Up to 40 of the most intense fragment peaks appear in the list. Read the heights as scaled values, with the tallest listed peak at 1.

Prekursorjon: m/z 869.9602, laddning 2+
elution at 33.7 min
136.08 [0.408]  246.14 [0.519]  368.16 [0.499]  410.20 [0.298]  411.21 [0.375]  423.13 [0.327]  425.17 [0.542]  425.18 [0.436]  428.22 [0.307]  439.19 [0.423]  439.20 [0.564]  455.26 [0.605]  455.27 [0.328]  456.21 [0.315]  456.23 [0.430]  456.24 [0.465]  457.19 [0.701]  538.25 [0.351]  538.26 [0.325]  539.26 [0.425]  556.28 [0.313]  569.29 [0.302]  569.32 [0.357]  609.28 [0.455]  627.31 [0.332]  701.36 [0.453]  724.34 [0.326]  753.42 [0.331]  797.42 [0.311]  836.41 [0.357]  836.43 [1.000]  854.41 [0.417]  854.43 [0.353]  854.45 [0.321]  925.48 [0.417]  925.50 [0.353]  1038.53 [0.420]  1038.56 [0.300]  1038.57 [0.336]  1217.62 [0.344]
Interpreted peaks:
246.14 → y2 +LN
701.36 → y6
556.28 → b6
627.31 → b7 +A
854.45 → b9 +NI
925.48 → b10 +A
1038.56 → b11 +I
797.42 → y7-NH3
368.16 → b4-H2O
425.18 → b5-H2O
538.26 → b6-H2O
724.34 → b8-NH3
836.43 → b9-H2O
Possible sequences:
  EAQGGLANIAILNNNLN [probable]
Theoretical neutral mass: 1737.9010 Da
Precursor error: +2.8 ppm
Bond coverage: 6 of 16
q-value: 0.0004
From protein: HLA class II histocompatibility antigen, DP alpha 1 chain (HLA-DPA1, P20036)
Location: 86-102
Taxon: Homo sapiens
Observed mass: 1737.906 Da

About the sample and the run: Organism(s): Homo sapiens. Experimental condition: run type: fraction series; strain: IHW09090; material: HLA-homozygous B lymphoblastoid cells; medium: RPMI with 15% fetal bovine serum and sodium pyruvate; extract: HLA-DQ-bound peptides (SPVL3 antibody affinity eluate); fraction: RP-HPLC fraction 23. The peptides were analyzed without enzymatic digestion. Data were collected on TripleTOF 5600.